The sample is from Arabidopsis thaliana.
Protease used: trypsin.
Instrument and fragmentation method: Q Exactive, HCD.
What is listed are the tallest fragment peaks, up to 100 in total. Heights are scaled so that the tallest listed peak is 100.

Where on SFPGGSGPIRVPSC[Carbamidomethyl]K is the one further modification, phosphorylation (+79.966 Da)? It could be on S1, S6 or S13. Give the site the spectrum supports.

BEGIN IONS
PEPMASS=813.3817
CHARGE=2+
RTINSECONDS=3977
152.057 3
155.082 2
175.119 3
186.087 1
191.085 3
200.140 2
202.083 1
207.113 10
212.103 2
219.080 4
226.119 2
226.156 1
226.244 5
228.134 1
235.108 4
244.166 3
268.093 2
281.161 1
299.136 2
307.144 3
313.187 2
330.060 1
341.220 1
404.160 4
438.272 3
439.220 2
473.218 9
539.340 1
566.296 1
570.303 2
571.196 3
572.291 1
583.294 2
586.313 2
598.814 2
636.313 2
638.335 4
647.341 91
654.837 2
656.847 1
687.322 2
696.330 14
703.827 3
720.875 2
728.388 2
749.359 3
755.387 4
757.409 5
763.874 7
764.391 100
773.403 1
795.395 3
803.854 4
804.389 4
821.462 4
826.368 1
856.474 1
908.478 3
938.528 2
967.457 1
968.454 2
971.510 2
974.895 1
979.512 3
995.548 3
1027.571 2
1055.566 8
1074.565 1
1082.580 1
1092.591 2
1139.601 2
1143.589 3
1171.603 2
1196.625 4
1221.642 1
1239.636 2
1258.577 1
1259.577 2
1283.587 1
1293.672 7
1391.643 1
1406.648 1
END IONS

The modification must be on S13, not on S6, to fit y4 at 571.196, y6 at 826.368 and b11 at 1055.566. Localization to S13 is in line with b2 at 235.108, y13++ at 696.330 and b11 at 1055.566; localization to S1 is not. The peptide is SFPGGSGPIRVPS[Phospho]C[Carbamidomethyl]K, with the modification on S13.

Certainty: 0.99
Explained peaks: 307.144 [y2]; 571.196 [y4]; 826.368 [y6]; 1391.643 [y13]; 696.330 [y13++]; 235.108 [b2]; 1055.566 [b11]; 473.218 [y4-H3PO4]; 572.291 [y5-H3PO4]; 728.388 [y6-H3PO4]; 938.528 [y8-H3PO4]; 995.548 [y9-H3PO4]; 1082.580 [y10-H3PO4]; 1139.601 [y11-H3PO4]; 570.303 [y11-H3PO4++]; 1196.625 [y12-H3PO4]; 598.814 [y12-H3PO4++]; 1293.672 [y13-H3PO4]; 647.341 [y13-H3PO4++]; 720.875 [y14-H3PO4++]; 1221.642 [b13-H3PO4]; 207.113 [a2]; 1027.571 [a11]; 764.391 [parent-H3PO4++]; 155.082 [internal PG]; 202.083 [internal GGS]; 212.103 [internal PGG]; 299.136 [internal PGGS]